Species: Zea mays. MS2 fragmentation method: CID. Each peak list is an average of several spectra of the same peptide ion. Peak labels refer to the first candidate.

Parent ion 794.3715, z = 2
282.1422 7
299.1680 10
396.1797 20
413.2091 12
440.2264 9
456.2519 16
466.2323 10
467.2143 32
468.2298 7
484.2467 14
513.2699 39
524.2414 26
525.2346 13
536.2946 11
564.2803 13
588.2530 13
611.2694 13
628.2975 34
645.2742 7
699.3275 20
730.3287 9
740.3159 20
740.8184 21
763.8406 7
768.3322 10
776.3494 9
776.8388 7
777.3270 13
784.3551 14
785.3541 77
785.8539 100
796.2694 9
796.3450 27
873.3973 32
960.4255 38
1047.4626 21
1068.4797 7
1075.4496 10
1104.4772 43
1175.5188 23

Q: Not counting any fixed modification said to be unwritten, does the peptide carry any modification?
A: Yes. Modification entry: deamidation on N12.

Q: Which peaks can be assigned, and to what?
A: y4+ 456.2519 | y5+ +G 513.2699 | y7+ +AN(+0.98) 699.3275 | y9+ +SS 873.3973 | y11+ +SS 1047.4626 | y11++ 524.2414 | y12+ +G 1104.4772 | y13+ +A 1175.5188 | y13++ 588.2530 | y14++ +N 645.2742 | y16++ +GL 730.3287 | b3+ +QGL 299.1680 | b4+ +N 413.2091 | b5+ +A 484.2467 | b7+ +GS 628.2975 | b11+ 960.4255 | b12+ +N(+0.98) 1075.4496 | b3-NH3+ 282.1422 | b4-NH3+ 396.1797 | b5-H2O+ 466.2323 | b5-NH3+ 467.2143 | b7-NH3+ 611.2694 | b9-H2O+ 784.3551 | precursor-H2O++ 785.3541 | precursor-NH3++ 785.8539

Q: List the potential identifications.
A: QGLNAGSSSSAN(+0.98)GPSPR
Estimated probability: 99%

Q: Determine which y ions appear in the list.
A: y4, y5, y7, y9, y11, y12, y13, y14 and y16.

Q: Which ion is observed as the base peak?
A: Ion precursor-NH3++ is the peak at m/z 785.8539: the whole peptide after loss of ammonia.

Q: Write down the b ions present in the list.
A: b3, b4, b5, b7, b11 and b12.